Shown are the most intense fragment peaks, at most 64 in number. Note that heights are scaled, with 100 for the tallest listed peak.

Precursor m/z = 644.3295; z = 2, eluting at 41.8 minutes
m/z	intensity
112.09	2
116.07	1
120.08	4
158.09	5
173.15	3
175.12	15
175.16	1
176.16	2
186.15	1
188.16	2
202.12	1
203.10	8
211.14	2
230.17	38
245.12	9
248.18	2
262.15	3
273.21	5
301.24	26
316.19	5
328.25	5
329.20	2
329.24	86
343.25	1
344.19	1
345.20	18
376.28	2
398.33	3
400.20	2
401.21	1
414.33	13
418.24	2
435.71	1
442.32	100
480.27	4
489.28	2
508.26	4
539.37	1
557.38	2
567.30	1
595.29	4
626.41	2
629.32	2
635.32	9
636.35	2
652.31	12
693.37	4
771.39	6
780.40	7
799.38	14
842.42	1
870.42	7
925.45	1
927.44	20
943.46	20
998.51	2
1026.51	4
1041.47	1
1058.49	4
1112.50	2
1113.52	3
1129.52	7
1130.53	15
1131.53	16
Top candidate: (tmt)-DYSGFAGVSR (prob. 99%)
PTMs: a TMT 6/10/11-plex tag on the N-terminus
Mass error: -1.1 ppm
Cleavages seen: 9 of 9
Matched peaks: 230.17 tag ion | 943.46 y(9) | 927.44 b(7) | 345.20 b(1) | 175.12 y(1) | 799.38 b(5) | 652.31 b(4) | 245.12 y(2)-NH3 | 635.32 precursor-H2O++ | 870.42 b(6) | 780.40 y(8) | 771.39 a(5) | 158.09 y(1)-NH3 | 120.08 Imm-F | 480.27 a(2) | 508.26 b(2) | 1026.51 b(8) | 693.37 y(7) | 595.29 b(3) | 262.15 y(2) | 489.28 y(5) | 998.51 a(8) | 418.24 y(4) | 636.35 y(6) | 112.09 Imm-R-NH3 | 925.45 y(9)-H2O | 567.30 a(3) | 842.42 a(6) | 401.21 y(4)-NH3 | 344.19 y(3)-NH3

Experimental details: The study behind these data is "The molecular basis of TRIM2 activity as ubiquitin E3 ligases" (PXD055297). Species listed for the study: Homo sapiens and Mus musculus. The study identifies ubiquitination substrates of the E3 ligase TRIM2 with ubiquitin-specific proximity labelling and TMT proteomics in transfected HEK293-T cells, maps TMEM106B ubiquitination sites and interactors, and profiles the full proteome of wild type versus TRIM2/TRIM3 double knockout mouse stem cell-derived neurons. Sample conditions: method: TMT isobaric labelling, high pH reversed-phase fractionation, nanoLC-MS/MS DDA; fraction: fraction 10. Proteolytic enzyme: trypsin. Peptides were fragmented with HCD.